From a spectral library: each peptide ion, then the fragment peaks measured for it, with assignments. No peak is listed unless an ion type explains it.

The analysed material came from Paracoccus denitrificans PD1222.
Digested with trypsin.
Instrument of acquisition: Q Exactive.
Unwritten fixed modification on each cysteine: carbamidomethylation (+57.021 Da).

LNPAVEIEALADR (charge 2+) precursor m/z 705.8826
- 102.056/2 [imm(E)]
- 141.102/43 [int(PA-CO)]
- 143.118/4 [int(AV-CO)]
- 169.097/100 [int(PA)]
- 171.113/3 [int(AV)]
- 175.119/37 [y1+]
- 200.139/12 [a2+]
- 211.108/21 [b2-NH3+]
- 212.103/9 [int(NP)]
- 228.134/54 [b2+]
- 229.118/7 [int(VE)]
- 268.166/42 [int(PAV)]
- 283.140/9 [int(NPA)]
- 290.146/5 [y2+]
- 300.155/3 [int(AVE)]
- 308.161/7 [b3-NH3+]
- 325.187/7 [b3+]
- 342.204/2 [int(VEI)]
- 361.184/14 [y3+]
- 368.229/4 [a4+]
- 379.198/19 [b4-NH3+]
- 382.210/4 [int(NPAV)]
- 396.224/14 [b4+]
- 397.208/34 [int(PAVE)]
- 474.268/12 [y4+]
- 478.266/6 [b5-NH3+]
- 495.293/4 [b5+]
- 510.293/8 [int(PAVEI)]
- 545.305/29 [y5+]
- 583.319/3 [y11-H2O++]
- 592.320/47 [y11++]
- 607.310/2 [b6-NH3+]
- 624.333/3 [b6+]
- 639.334/3 [int(PAVEIE)]
- 656.335/3 [y6-H2O+]
- 674.347/47 [y6+]
- 787.431/51 [y7+]
- 898.461/8 [y8-H2O+]
- 916.473/83 [y8+]
- 1015.542/66 [y9+]
- 1086.579/28 [y10+]
- 1183.632/56 [y11+]
Chance of being right: 99%

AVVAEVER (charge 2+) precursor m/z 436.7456
- 72.082/84 [imm(V)]
- 84.045/1 [imm(E-H2O)]
- 102.056/2 [imm(E)]
- 112.087/1 [imm(R-NH3)]
- 143.118/100 [a2+]
- 158.092/1 [y1-NH3+]
- 171.113/66 [b2+]
- 171.149/3 [int(VV-CO)]
- 175.119/16 [y1+]
- 199.144/2 [int(VV)]
- 201.087/2 [int(AE)]
- 201.124/1 [int(EV-CO)]
- 229.119/1 [int(EV)]
- 270.181/7 [b3+]
- 287.135/2 [y2-NH3+]
- 300.155/4 [int(VAE)]
- 304.162/2 [y2+]
- 351.693/2 [y6++]
- 386.203/2 [y3-NH3+]
- 399.225/1 [int(VVAE)]
- 403.230/10 [y3+]
- 514.263/2 [y4-H2O+]
- 532.273/19 [y4+]
- 603.310/45 [y5+]
- 702.378/50 [y6+]
Chance of being right: 99%

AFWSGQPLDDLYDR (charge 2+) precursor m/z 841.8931
- 120.081/14 [imm(F)]
- 145.061/2 [int(SG)]
- 159.092/97 [imm(W)]
- 175.119/20 [y1+]
- 186.088/2 [int(GQ)]
- 191.118/18 [a2+]
- 219.113/14 [b2+]
- 246.124/3 [int(WS-CO)]
- 273.119/4 [y2-NH3+]
- 274.119/13 [int(WS)]
- 290.147/4 [y2+]
- 306.161/2 [int(FW-CO)]
- 313.130/4 [int(WSG-H2O)]
- 331.141/3 [int(WSG)]
- 334.156/4 [int(FW)]
- 405.193/11 [b3+]
- 421.186/1 [int(FWS)]
- 441.198/3 [int(PLDD)]
- 453.210/5 [y3+]
- 459.200/6 [int(WSGQ)]
- 492.225/8 [b4+]
- 503.746/4 [y8++]
- 521.250/2 [a5+]
- 531.236/4 [b5-H2O+]
- 549.249/2 [b5+]
- 558.772/3 [y9-H2O++]
- 566.293/16 [y4+]
- 659.296/2 [b6-H2O+]
- 677.304/4 [b6+]
- 681.321/15 [y5+]
- 796.349/8 [y6+]
- 909.435/4 [y7+]
- 988.473/2 [y8-H2O+]
- 1006.486/100 [y8+]
- 1117.523/5 [y9-NH3+]
- 1134.541/5 [y9+]
- 1174.536/2 [y10-NH3+]
- 1191.566/26 [y10+]
- 1261.566/3 [y11-NH3+]
- 1278.599/31 [y11+]
- 1464.674/6 [y12+]
Chance of being right: 99%

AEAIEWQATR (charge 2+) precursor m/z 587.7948
- 84.045/4 [imm(E-H2O)]
- 86.097/100 [imm(L/I)]
- 101.072/5 [imm(Q)]
- 102.055/9 [imm(E)]
- 157.134/18 [int(AI-CO)]
- 158.093/2 [y1-NH3+]
- 159.091/2 [imm(W)]
- 173.092/32 [a2+]
- 175.119/15 [y1+]
- 185.129/11 [int(AI)]
- 201.087/61 [b2+]
- 243.135/4 [int(IE)]
- 272.124/39 [b3+]
- 276.168/5 [y2+]
- 347.203/8 [y3+]
- 475.262/11 [y4+]
- 661.341/33 [y5+]
- 790.385/48 [y6+]
- 903.472/14 [y7+]
- 974.509/25 [y8+]
Chance of being right: 99%

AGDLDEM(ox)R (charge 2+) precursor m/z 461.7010
- 84.045/33 [imm(E-H2O)]
- 86.097/100 [imm(L/I)]
- 88.040/18 [imm(D)]
- 101.072/51 [a2+]
- 104.053/18 [imm(M)]
- 112.088/13 [imm(R-NH3)]
- 129.066/88 [b2+]
- 175.119/96 [y1+]
- 244.093/86 [b3+]
- 322.155/15 [y2+]
- 387.199/24 [y3-CH4SO+]
- 451.197/18 [y3+]
- 502.227/51 [y4-CH4SO+]
- 566.224/57 [y4+]
- 615.309/27 [y5-CH4SO+]
- 679.311/16 [y5+]
- 787.361/13 [y7-CH4SO+]
- 851.361/15 [y7+]
Chance of being right: 99%